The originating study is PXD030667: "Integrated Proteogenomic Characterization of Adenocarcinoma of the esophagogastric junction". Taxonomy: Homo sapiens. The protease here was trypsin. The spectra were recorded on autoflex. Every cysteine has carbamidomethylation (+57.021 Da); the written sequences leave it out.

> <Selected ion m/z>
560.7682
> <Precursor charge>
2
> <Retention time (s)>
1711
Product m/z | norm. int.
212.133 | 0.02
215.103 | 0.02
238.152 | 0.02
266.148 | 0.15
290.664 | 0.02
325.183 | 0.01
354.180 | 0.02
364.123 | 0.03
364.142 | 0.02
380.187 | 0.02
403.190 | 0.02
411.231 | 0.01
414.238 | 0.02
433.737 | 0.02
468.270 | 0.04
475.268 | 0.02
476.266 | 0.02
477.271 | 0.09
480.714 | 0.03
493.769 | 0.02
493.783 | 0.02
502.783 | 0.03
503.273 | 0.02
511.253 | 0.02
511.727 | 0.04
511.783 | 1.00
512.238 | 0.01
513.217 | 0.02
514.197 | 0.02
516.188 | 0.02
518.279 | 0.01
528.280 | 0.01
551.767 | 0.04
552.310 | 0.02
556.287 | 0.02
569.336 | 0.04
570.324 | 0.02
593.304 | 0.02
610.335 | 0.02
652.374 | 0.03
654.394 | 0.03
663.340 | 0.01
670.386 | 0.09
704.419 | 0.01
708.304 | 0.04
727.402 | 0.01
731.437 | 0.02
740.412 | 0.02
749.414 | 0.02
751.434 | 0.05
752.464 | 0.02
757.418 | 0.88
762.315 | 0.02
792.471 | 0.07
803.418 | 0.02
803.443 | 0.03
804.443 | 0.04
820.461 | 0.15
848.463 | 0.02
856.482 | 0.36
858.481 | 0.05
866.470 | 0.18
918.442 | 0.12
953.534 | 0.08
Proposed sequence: S[Phospho]PVSTRPLPS (0.99)
Modified residues: phosphorylation on S1
Calculated monoisotopic mass: 1119.5325 Da
Intensity explained: 73%
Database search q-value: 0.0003
From protein: Protein LSM14 homolog A (LSM14A, Q8ND56)
Protein positions: 216-225
Taxon: Homo sapiens
Observed mass: 1119.522 Da
Order not fixed by the main ion series: P7-L8, P9-S10
Fragment assignments: parent-H3PO4++ (511.783); y7 (757.418); y8 (856.482); b8-H3PO4 (820.461); b3-H3PO4 (266.148); b8 (918.442); y6 (670.386); y9++ (477.271); y9 (953.534); b6 (708.304); parent-H2O++ (551.767); y5 (569.336); y9-H2O++ (468.270); b3 (364.123); y6-H2O (652.374); y5-NH3 (552.310); b6-H3PO4 (610.335)